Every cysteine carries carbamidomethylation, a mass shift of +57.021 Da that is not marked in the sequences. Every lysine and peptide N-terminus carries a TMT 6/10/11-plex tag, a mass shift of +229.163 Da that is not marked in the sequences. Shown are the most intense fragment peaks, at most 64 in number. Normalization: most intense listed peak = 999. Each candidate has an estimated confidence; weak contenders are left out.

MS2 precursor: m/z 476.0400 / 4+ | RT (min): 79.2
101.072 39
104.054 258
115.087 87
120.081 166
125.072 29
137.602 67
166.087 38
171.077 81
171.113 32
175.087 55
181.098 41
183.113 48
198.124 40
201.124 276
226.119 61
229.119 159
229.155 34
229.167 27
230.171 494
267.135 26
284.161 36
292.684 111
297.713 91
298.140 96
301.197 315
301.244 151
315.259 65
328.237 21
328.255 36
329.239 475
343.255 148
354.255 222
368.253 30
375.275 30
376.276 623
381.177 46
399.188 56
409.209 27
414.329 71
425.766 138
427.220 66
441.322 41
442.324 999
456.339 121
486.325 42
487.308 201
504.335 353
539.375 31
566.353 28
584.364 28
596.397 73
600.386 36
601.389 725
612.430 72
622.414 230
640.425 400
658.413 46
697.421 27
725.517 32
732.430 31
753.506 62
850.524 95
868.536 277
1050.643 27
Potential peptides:
1) VLPTIDLSTMPQK (probable)
Monoisotopic mass: 1900.1109 Da; Precursor error: +10.5 ppm; Backbone bonds with an ion: 10 of 12; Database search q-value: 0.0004; Protein match: Titin (Ttn, A2ASS6); Position in protein: 31523-31535
Ion assignments:
101.072 39 imm. Q
104.054 258 imm. M
115.087 87 ?
120.081 166 ?
125.072 29 ?
137.602 67 ?
166.087 38 ?
171.077 81 ?
171.113 32 ?
175.087 55 ?
181.098 41 ?
183.113 48 internal LS-H2O
198.124 40 internal PQ-CO
201.124 276 internal LS
226.119 61 internal PQ
229.119 159 internal ID
229.155 34 ?
229.167 27 ?
230.171 494 cleaved tag
267.135 26 ?
284.161 36 ?
292.684 111 y3-NH3^2
297.713 91 ?
298.140 96 ?
301.197 315 y3^2
301.244 151 a1
315.259 65 ?
328.237 21 ?
328.255 36 ?
329.239 475 b1
343.255 148 ?
354.255 222 ?
368.253 30 ?
375.275 30 ?
376.276 623 y1
381.177 46 ?
399.188 56 ?
409.209 27 ?
414.329 71 a2
425.766 138 ?
427.220 66 internal PTID
441.322 41 ?
442.324 999 b2
456.339 121 ?
486.325 42 y2-H2O
487.308 201 y2-NH3
504.335 353 y2
539.375 31 b3
566.353 28 ?
584.364 28 y3-NH3
596.397 73 ?
600.386 36 ?
601.389 725 y3
612.430 72 a4
622.414 230 b4-H2O
640.425 400 b4
658.413 46 ?
697.421 27 ?
725.517 32 a5
732.430 31 y4
753.506 62 b5
850.524 95 b6-H2O
868.536 277 b6
1050.643 27 b8-H2O

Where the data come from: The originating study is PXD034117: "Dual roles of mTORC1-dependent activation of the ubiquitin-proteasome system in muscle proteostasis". The sample was obtained from Mus musculus. Experimental condition: material: skeletal muscle. enzyme=trypsin. Measurements were performed with Q Exactive HF as the instrument.